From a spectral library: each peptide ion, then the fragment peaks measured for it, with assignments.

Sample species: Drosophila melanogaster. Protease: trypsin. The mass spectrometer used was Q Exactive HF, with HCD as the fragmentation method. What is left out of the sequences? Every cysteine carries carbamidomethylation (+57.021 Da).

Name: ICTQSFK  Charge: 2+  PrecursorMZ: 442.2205
{770.355, 7} y6
{611.311, 3}
{610.320, 12} y5
{509.273, 2} y4
{492.247, 1} y4-NH3
{477.173, 1} internal CTQS
{459.162, 1}
{417.559, 1}
{381.213, 7} y3
{342.162, 5}
{317.145, 1} internal TQS
{299.134, 3} internal TQS-H2O
{294.180, 4} y2
{274.122, 4} b2
{262.087, 1} internal CT
{257.095, 4}
{246.126, 3} a2
{243.095, 6}
{230.113, 4} internal TQ
{199.144, 7}
{175.120, 1}
{171.149, 21}
{157.133, 3}
{147.113, 7} y1
{136.076, 6}
{133.043, 2} immonium C(cam)
{131.118, 14}
{130.086, 3} y1-NH3
{129.103, 6} y1-H2O
{120.081, 5} immonium F
{110.072, 2}
{101.071, 1} immonium Q
{86.102, 2}
{86.097, 100} immonium L/I
{84.081, 4} immonium K-NH3
{84.045, 2} immonium Q-NH3
{74.061, 1} immonium T
{72.082, 14}
{70.066, 4}
{69.070, 5}
ID confidence: secure

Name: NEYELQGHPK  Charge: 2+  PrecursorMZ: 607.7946
{971.498, 6} y8
{808.436, 4} y7
{728.340, 2}
{700.344, 2}
{679.391, 5} y6
{566.308, 2} y5
{438.247, 3} y4
{436.230, 1} internal LQGH
{407.156, 3} b3
{363.211, 4}
{362.205, 2}
{344.237, 15}
{343.234, 8}
{293.113, 2} internal EY
{264.142, 27}
{263.139, 23}
{244.166, 100} y2
{244.093, 6} b2
{239.095, 1}
{235.144, 9}
{226.155, 15} y2-H2O
{226.083, 4} b2-H2O
{225.042, 2}
{221.085, 1}
{219.052, 4}
{216.098, 6} a2
{199.071, 2}
{197.129, 2}
{181.062, 1}
{147.113, 11} y1
{136.076, 7} immonium Y
{130.087, 2} y1-NH3
{129.103, 11} y1-H2O
{110.072, 2} immonium H
{102.056, 3} immonium E
{101.108, 2} immonium K
{87.056, 1} a1
{86.097, 1} immonium L/I
{84.081, 7} immonium K-NH3
{84.045, 1} immonium E-H2O
ID confidence: secure

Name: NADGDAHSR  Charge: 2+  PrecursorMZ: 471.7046
{757.325, 21} y7
{642.297, 26} y6
{585.272, 7} y5
{483.255, 8}
{482.261, 5}
{459.292, 17}
{454.682, 3}
{433.675, 6}
{419.676, 12}
{414.688, 4} y8++
{410.670, 5}
{399.211, 14} y3
{379.165, 7} y7++
{355.198, 3}
{321.652, 9} y6++
{301.115, 3} b3
{267.060, 3}
{262.152, 14} y2
{244.166, 100}
{242.077, 3}
{239.105, 6}
{235.627, 6} y4++
{226.155, 10}
{219.416, 20}
{201.124, 5}
{200.109, 3}
{186.088, 25} b2
{175.120, 9} y1
{169.061, 8} b2-NH3
{158.093, 61} a2
{147.113, 10}
{141.066, 18}
{129.102, 9}
{113.071, 6}
{110.072, 6} immonium H
{99.056, 3}
{88.040, 25} immonium D
{87.056, 13} a1
{84.081, 5}
{70.066, 5}
ID confidence: secure

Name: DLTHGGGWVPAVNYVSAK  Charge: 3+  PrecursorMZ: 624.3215
{1694.441, 7}
{1693.887, 13}
{948.518, 100} y9
{923.440, 34} b9
{895.455, 12}
{851.463, 41} y8
{834.433, 5} y8-NH3
{824.372, 73} b8
{806.366, 9} b8-H2O
{796.377, 61} a8
{794.379, 13}
{780.426, 52} y7
{695.319, 13}
{681.354, 31} y6
{644.343, 6} internal PAVNYV
{638.288, 40} b7
{596.255, 10}
{567.316, 11} y5
{545.274, 17} internal PAVNY
{528.247, 5}
{524.248, 10} b5
{474.762, 44} y9++
{467.223, 18} b4
{448.223, 5} internal AVNY
{404.252, 12} y4
{398.690, 15}
{382.210, 14} internal PAVN
{377.183, 16} internal VNY
{305.183, 26} y3
{278.113, 5} internal NY
{268.167, 16} internal VPA
{250.120, 5} internal NY-CO
{218.150, 5} y2
{201.124, 11} a2
{169.098, 43} internal PA
{159.092, 6} immonium W
{147.113, 6} y1
{141.102, 38} internal PA-CO
{130.066, 32}
{129.102, 12} y1-H2O
ID confidence: secure

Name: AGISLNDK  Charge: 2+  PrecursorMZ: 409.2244
{590.312, 6}
{576.299, 13} y5
{572.302, 1}
{489.268, 3} y4
{461.274, 1}
{376.183, 6} y3
{359.158, 2} y3-NH3
{357.176, 2}
{347.229, 1}
{262.139, 4} y2
{235.107, 1}
{234.145, 3}
{227.176, 2}
{219.166, 7}
{219.139, 5}
{201.123, 3} internal IS
{199.181, 13}
{175.119, 3}
{173.128, 5} internal IS-CO
{147.113, 5} y1
{143.118, 4}
{129.102, 4} y1-H2O
{129.066, 5} b2
{120.081, 2}
{101.071, 3} a2
{87.056, 1} immonium N
{86.102, 1}
{86.097, 100} immonium L/I
{84.081, 4} immonium K-NH3
{81.238, 1}
{72.081, 3}
{70.066, 1}
{69.071, 5}
{59.889, 1}
{59.885, 1}
{57.598, 1}
{57.560, 1}
{57.541, 1}
{57.444, 1}
ID confidence: secure

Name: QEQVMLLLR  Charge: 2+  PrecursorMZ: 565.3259
{998.458, 17}
{888.429, 9}
{872.541, 28} y7
{855.514, 7} y7-NH3
{744.482, 23} y6
{683.334, 40}
{682.333, 20}
{645.414, 47} y5
{596.302, 20}
{595.299, 11}
{556.320, 30} precursor-H2O++
{514.371, 19} y4
{509.269, 8}
{468.209, 9} b4-NH3
{401.289, 16} y3
{399.167, 16}
{369.141, 31} b3-NH3
{368.158, 9} b3-H2O
{361.198, 10}
{297.120, 15}
{288.203, 11} y2
{280.093, 8}
{258.109, 9} b2
{241.082, 9} b2-NH3
{240.098, 28} b2-H2O
{230.113, 9} a2
{220.050, 9}
{220.024, 22}
{212.103, 21}
{195.077, 7}
{177.102, 16}
{175.119, 49} y1
{159.092, 11}
{158.092, 7} y1-NH3
{129.066, 16}
{120.081, 100}
{102.056, 27} immonium E
{101.072, 18} a1
{86.097, 22} immonium L/I
{84.045, 53} immonium E-H2O
ID confidence: secure